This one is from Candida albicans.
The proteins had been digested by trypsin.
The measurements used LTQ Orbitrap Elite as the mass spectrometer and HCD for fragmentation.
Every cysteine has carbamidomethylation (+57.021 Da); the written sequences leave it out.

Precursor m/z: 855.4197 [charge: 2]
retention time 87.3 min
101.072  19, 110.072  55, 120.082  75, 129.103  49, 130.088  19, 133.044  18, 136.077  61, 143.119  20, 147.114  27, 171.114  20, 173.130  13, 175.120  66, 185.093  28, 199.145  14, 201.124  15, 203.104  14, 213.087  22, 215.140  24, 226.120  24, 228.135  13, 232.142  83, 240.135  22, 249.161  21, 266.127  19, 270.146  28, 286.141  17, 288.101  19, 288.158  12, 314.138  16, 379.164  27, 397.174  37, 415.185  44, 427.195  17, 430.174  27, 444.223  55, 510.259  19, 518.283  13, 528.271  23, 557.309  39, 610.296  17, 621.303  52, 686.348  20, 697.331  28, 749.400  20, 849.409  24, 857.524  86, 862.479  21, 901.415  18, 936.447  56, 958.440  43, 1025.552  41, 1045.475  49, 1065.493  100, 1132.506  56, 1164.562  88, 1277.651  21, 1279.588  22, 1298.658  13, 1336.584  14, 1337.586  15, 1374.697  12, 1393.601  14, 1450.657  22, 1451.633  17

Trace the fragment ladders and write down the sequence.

The precursor appears at m/z 855.4197 with charge 2+; its neutral mass is 1708.825 Da.

Take water plus a proton (19.018) as the start and read the y series from the C-terminus:
y1 175.120: +156.102 = R
y2 232.142: +57.022 = G
y4 444.223: +212.081 = tentatively D + P, order unknown
y5 557.309: +113.086 = L/I
y6 686.348: +129.039 = E
y7 849.409: +163.061 = Y
y8 936.447: +87.038 = S
y9 1065.493: +129.046 = E
y10 1164.562: +99.069 = V
y11 1277.651: +113.089 = L/I
Step from the final y ion to the whole peptide (MH+): 432.18 = an unresolved gap

From these steps alone: [432.18 Da]LVESYEL[212.081 Da]GR. L stands for leucine or isoleucine, which have the same mass.

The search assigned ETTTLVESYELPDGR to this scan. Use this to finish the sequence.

432.18 Da is ETTT, whose residues add up to 432.186.
212.081 Da is PD, whose residues add up to 212.080.
Peptide mass: 1708.816 Da (calculated).

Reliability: confident
Peak annotations: 136.077 = imm Y, 175.120 = y1, 203.104 = a2, 213.087 = b2-H2O, 232.142 = y2, 314.138 = b3-H2O, 415.185 = b4-H2O, 427.195 = y4-NH3, 444.223 = y4, 528.271 = b5-H2O, 557.309 = y5, 686.348 = y6, 849.409 = y7, 936.447 = y8, 1065.493 = y9, 1164.562 = y10, 1277.651 = y11
Likely co-fragmented peptide: GSLGGGFSSGGFSGGSFSR [z=2] - 610.296 = y6, 697.331 = y7, 958.440 = y10, 1045.475 = y11, 1132.506 = y12